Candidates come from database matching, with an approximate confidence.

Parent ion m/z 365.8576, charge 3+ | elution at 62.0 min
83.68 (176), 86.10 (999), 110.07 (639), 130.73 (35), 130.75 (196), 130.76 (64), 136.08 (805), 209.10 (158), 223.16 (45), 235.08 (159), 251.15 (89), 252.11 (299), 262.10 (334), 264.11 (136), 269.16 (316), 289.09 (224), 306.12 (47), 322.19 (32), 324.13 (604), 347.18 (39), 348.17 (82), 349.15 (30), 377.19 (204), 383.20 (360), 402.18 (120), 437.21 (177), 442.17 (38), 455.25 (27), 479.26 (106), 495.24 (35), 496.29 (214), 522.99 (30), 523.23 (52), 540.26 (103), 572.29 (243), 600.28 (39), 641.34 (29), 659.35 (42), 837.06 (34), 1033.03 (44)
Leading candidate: DAHIYLNHI (99%)
Mods: none | Calculated monoisotopic mass: 1094.5509 Da | Error: +0.1 ppm | Explained intensity: 70% | Bonds covered: 6 of 8 | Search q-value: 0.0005 | From protein: Thymidylate synthase (TYMS, P04818) | Protein's organism: Homo sapiens | Order not shown by the fragments: D1-A2, H8-I9
Assigned peaks: 86.10: L/I immonium; 110.07: H immonium; 136.08: Y immonium; 209.10: int AH; 251.15: y2-H2O; 252.11: int NH; 269.16: y2; 306.12: b3-H2O; 322.19: int AHI; 324.13: b3; 383.20: y3; 437.21: b4; 455.25: y7^2+; 479.26: y4-NH3; 496.29: y4; 572.29: a5; 600.28: b5; 659.35: y5

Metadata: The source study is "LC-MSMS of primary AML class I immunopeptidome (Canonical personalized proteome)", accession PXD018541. This sample is of Homo sapiens origin. The analysis was done without digesting the sample with a protease. Source instrument: Q Exactive HF.